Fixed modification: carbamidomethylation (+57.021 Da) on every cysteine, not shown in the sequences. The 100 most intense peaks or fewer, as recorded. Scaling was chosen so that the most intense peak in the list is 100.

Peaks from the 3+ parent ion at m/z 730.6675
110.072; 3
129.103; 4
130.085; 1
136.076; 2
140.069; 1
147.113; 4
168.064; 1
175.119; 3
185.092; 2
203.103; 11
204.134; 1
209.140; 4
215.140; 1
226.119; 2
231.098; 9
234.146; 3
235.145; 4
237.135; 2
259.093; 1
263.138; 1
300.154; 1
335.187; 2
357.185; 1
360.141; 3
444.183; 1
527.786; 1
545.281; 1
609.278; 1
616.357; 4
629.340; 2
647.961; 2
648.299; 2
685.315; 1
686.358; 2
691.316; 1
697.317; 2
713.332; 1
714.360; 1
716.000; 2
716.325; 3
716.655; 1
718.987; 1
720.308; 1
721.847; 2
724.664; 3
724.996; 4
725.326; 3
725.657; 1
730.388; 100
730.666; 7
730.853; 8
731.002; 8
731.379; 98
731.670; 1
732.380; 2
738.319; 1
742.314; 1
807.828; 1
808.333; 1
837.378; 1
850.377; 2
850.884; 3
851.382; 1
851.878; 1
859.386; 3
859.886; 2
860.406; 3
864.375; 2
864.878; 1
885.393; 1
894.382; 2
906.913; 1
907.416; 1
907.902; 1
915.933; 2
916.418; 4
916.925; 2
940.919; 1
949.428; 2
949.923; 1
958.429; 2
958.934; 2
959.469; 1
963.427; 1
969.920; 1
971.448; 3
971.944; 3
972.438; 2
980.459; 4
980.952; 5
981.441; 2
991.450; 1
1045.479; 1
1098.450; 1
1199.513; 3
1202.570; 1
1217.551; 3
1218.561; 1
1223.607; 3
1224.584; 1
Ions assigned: 147.11 y1, 234.15 y2, 335.19 y3, 738.32 y13++, 859.39 y15++, 915.93 y16++, 980.46 y17++, 231.10 b2, 360.14 b3, 742.31 b13++, 807.83 b14++, 864.38 b15++, 129.10 y1-H2O, 130.09 y1-NH3, 850.38 y15-H2O++, 850.88 y15-NH3++, 906.91 y16-H2O++, 971.45 y17-H2O++, 969.92 b17-H2O++, 203.10 a2, 724.66 p-H2O+++, 725.00 p-NH3+++, 730.67 p+++, 300.15 int EVA, 725.33 p-NH3+++ iso1, 725.66 p-NH3+++ iso2, 731.00 p+++ iso1, 808.33 b14++ iso1, 851.38 y15-NH3++ iso1, 851.88 y15-NH3++ iso2, 859.89 y15++ iso1, 864.88 b15++ iso1, 907.42 y16-H2O++ iso1, 971.94 y17-H2O++ iso1, 972.44 y17-H2O++ iso2, 980.95 y17++ iso1
First choice: TEELNKEVASNTEMIQTSK plus a calcium ion in place of two protons (+37.947 Da), site not determined
Estimated confidence: 0.90
Not ruled out: -

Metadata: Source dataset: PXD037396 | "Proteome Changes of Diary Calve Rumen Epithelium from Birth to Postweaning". Species sampled: Bos taurus. Sample conditions: strain: Holstein; material: rumen epithelium. The protease used was trypsin. Mass spectrometer: Q Exactive HF. Fragmentation method: HCD.